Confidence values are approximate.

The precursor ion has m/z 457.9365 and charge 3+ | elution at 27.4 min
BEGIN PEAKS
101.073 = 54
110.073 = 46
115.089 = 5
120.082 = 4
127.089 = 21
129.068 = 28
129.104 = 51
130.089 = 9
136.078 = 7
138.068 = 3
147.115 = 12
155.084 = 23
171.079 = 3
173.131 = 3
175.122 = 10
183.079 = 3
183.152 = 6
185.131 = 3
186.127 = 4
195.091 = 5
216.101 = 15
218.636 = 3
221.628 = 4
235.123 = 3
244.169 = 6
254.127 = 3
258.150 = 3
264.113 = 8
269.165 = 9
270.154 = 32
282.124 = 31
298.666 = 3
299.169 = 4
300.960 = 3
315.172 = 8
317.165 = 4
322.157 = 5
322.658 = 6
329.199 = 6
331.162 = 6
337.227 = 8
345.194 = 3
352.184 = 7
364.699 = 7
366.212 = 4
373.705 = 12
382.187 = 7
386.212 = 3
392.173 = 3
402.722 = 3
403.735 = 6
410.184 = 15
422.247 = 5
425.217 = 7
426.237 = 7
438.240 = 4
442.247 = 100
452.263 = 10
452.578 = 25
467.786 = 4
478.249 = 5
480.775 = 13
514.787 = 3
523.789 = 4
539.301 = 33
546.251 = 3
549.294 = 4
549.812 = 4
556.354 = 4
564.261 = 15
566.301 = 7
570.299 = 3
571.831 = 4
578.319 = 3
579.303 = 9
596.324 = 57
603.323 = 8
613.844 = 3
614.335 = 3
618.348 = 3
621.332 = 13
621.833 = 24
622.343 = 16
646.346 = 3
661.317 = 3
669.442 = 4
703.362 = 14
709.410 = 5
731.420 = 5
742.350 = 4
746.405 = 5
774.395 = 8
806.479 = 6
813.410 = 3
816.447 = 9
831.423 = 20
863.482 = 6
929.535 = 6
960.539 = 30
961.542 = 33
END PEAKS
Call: KTNVILHQYQK
P(correct): 0.99
Next best: none
Mods: none; Chemical formula: C62H102N18O17; Theoretical neutral mass: 1370.7670 Da; Error: +15.0 ppm; Intensity explained: 25%; Bonds covered: 8 of 10; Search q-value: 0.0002; Measured neutral mass: 1370.788 Da
Fragment annotation: Q immonium at 101.073 | y1-H2O at 129.104 | H immonium at 110.073 | y10(2+) at 622.343 | y5 at 703.362 | y1 at 147.115 | p-NH3(3+) at 452.263 | y6 at 816.447 | y1-NH3 at 130.089 | Y immonium at 136.078 | y5(2+) at 352.184 | b4-NH3 at 426.237 | y4 at 566.301 | y7 at 929.535 | b8(2+) at 467.786 | y3 at 438.240 | b5 at 556.354 | b6 at 669.442 | y9(2+) at 571.831 | y2-NH3 at 258.150 | y10-NH3(2+) at 613.844

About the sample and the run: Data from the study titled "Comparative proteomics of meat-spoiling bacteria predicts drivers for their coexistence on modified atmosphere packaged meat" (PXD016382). The proteins had been digested by trypsin. MS2 spectra: HCD, acquired on Q Exactive HF-X.